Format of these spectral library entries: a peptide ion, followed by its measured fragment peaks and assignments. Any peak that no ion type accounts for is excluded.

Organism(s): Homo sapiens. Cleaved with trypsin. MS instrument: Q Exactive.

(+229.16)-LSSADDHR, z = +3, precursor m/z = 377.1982
312.177=100% [y2]  230.170=68% [whole tag]  175.119=67% [y1]  110.071=52% [H immonium]
343.254=50% [b1]  430.285=44% [b2]  517.318=28% [b3]  499.307=28% [b3-H2O]
315.259=26% [a1]  412.275=25% [b2-H2O]  489.323=24% [a3]  156.592=15% [y2²⁺]
402.291=14% [a2]  158.092=14% [y1-NH3]  542.231=10% [y4]  294.167=10% [y2-H2O]
253.093=9% [int(DH)]  295.151=9% [y2-NH3]  112.087=8% [R-NH3 immonium]  427.204=7% [y3]
588.356=4% [b4]  157.108=4% [y1-H2O]  214.106=4% [y3²⁺]  560.361=4% [a4]
703.383=3% [b5]  613.270=3% [y5]  368.120=3% [int(DDH)]  159.076=3% [int(SA)]
Probability: 0.99

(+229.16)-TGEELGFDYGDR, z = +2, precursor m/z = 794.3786
230.170=100% [whole tag]  175.118=94% [y1]  510.229=70% [y4]  136.075=52% [Y immonium]
646.323=32% [b4]  158.092=26% [y1-NH3]  120.081=22% [F immonium]  816.427=19% [b6]
517.280=18% [b3]  1078.522=17% [b8]  493.202=14% [y4-NH3]  618.329=13% [a4]
489.286=10% [a3]  112.086=10% [R-NH3 immonium]  331.217=10% [b1]  759.409=10% [b5]
303.223=10% [a1]  330.140=8% [y3-NH3]  273.119=8% [y2-NH3]  320.124=7% [int(GFD)]
942.430=7% [y8]  187.071=6% [int(GE)]  388.238=6% [b2]  241.081=6% [int(EE-H2O)]
829.346=5% [y7]  347.167=5% [y3]  159.076=5% [int(GE-CO)]  263.102=5% [int(FD)]
221.091=5% [int(YG)]  731.411=5% [a5]  316.112=5% [int(GEE)]  259.092=5% [int(EE)]
Probability: 0.99